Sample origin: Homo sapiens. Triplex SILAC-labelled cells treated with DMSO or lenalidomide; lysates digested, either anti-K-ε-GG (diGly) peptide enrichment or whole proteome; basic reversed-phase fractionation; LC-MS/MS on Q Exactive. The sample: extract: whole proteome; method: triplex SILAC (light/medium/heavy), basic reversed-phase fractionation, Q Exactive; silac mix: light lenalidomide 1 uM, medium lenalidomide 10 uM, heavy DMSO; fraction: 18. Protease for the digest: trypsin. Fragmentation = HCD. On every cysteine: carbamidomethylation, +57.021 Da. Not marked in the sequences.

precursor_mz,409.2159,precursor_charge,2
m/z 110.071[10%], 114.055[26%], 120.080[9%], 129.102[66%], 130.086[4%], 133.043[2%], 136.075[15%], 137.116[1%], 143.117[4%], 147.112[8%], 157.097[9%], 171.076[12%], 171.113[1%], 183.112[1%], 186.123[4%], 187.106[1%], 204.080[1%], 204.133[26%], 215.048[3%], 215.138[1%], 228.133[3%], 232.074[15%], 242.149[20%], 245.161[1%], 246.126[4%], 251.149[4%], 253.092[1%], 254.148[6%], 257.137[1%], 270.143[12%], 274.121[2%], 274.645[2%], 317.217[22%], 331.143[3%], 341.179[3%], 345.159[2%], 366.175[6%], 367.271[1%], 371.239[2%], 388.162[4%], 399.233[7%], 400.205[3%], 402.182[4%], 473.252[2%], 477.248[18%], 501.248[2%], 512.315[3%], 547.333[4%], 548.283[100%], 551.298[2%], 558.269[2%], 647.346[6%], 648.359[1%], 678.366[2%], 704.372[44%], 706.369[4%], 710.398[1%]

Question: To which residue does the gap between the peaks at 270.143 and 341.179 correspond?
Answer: They sit 71.036 apart, and that matches alanine (A) (residue mass 71.037).

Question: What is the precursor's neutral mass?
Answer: Applying (m/z − 1.00728) × 2 yields 816.417 Da.

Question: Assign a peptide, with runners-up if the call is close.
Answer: [Acetyl]-AGVACLGK - very high, 99%

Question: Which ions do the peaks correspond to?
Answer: 147.112 (y1 +K), 204.133 (y2 +G), 317.217 (y3 +L), 477.248 (y4 +C), 548.283 (y5 +A), 274.645 (y5 2+), 647.346 (y6 +V), 704.372 (y7 +G), 114.055 (b1 +[Acetyl]-A), 171.076 (b2 +G), 270.143 (b3 +V), 341.179 (b4 +A), 129.102 (y1-H2O), 130.086 (y1-NH3), 186.123 (y2-H2O), 187.106 (y2-NH3), 242.149 (a3), 400.205 (prec-H2O 2+), 143.117 (int VA-CO), 157.097 (int GV), 171.113 (int VA), 204.080 (int AC-CO), 228.133 (int GVA), 232.074 (int AC), 246.126 (int CL-CO), 274.121 (int CL), 331.143 (int VAC), 345.159 (int ACL), 388.162 (int GVAC), 402.182 (int ACLG), 133.043 (immonium C(cam))

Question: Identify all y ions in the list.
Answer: y1, y2, y3, y4, y5, y6 and y7.

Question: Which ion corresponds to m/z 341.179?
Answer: The peak at m/z 341.179 comes from b4, that is, the first 4 residues (AGVA), charge 1+.